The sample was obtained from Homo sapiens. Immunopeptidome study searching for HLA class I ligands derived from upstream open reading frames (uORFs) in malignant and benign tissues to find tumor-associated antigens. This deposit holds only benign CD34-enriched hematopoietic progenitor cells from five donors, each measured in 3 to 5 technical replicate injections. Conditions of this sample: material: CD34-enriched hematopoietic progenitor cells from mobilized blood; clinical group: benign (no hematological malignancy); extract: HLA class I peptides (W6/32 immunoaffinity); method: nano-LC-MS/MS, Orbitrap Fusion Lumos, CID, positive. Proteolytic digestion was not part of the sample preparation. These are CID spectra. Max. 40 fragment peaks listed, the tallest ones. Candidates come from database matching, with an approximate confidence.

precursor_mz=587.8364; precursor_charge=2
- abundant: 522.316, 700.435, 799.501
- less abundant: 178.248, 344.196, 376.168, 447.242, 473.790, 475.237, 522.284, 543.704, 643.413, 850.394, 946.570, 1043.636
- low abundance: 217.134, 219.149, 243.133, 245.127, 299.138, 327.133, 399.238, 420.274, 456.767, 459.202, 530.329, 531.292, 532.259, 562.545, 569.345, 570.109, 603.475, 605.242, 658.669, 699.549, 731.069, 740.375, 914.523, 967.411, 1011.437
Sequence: MPFVGLRLEL, confident, 99%
Modifications: none
Formula: C55H91N13O13S
Precursor mass error: +0.2 ppm
Protein: Mediator of RNA polymerase II transcription subunit 14 (MED14, O60244)
Location: 652-661
Assignments:
m/z 217.134: PF-28 internal
m/z 243.133: y2-18
m/z 245.127: PF internal
m/z 344.196: PFV internal
m/z 376.168: b3
m/z 399.238: RLE internal
m/z 447.242: a4
m/z 473.790: y8^2
m/z 475.237: b4
m/z 522.284: b9^2
m/z 522.316: y9^2
m/z 530.329: y4
m/z 532.259: b5
m/z 643.413: y5
m/z 700.435: y6
m/z 799.501: y7
m/z 914.523: b8
m/z 946.570: y8